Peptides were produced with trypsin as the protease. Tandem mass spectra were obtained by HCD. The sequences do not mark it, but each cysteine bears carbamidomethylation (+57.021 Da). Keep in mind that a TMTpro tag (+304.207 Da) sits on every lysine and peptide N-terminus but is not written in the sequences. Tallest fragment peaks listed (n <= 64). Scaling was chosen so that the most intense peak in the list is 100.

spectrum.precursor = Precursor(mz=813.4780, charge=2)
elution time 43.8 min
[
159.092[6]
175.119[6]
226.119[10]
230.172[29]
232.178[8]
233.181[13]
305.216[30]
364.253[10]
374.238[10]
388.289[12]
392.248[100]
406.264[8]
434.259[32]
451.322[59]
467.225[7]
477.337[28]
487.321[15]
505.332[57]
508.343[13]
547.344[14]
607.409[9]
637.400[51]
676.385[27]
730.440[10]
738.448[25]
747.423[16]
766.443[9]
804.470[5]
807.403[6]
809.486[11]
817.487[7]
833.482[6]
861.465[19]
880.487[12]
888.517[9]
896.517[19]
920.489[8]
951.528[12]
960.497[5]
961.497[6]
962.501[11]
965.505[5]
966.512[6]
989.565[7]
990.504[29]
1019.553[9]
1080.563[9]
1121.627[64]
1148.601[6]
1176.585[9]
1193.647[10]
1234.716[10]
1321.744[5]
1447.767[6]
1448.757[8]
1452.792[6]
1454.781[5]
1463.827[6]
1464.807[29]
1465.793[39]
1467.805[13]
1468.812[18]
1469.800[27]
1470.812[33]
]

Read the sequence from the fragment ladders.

Precursor record: m/z 813.4780 | charge 2+ | neutral mass 1624.941 Da.

From the C-terminus, the y series, with water plus one proton (19.018) as its origin:
y1 451.322: +432.304 = K(+304.21)
y2 637.400: +186.078 = W
y3 738.448: +101.048 = T
y4 809.486: +71.038 = A
y5 896.517: +87.031 = S
y7 1121.627: +225.110 = a gap consistent with P + Q
y8 1234.716: +113.089 = L/I
Last y ion to MH+: 391.23 = S with the terminal +304.21

From a start of one proton (1.007), the b ions read from the N-terminal end:
b1 392.248: +391.241 = S with the terminal +304.21
b2 505.332: +113.084 = L/I
b4 730.440: +225.108 = a gap consistent with P + Q
b6 888.517: +158.077 = a gap consistent with A + S, or G + T
b7 989.565: +101.048 = T
What remains between the final b ion and the whole peptide (MH+, less water)? 618.37 = a gap consistent with K(+304.21) + W

From these steps alone: SL[gap 225.108]SATWK. Leu and Ile weigh the same, so both are written L.

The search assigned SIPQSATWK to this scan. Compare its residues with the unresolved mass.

225.108 = PQ (calculated 225.111)
Peptide mass: 1624.943 Da (calculated).

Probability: 99%
Peaks accounted for: 451.322 = y1, 637.400 = y2, 738.448 = y3, 809.486 = y4, 896.517 = y5, 1121.627 = y7, 1234.716 = y8, 392.248 = b1, 505.332 = b2, 730.440 = b4, 888.517 = b6, 989.565 = b7, 487.321 = b2-H2O, 364.253 = a1, 477.337 = a2, 804.470 = precursor-H2O^2, 226.119 = internal PQ, 159.092 = immonium W, 305.216 = whole tag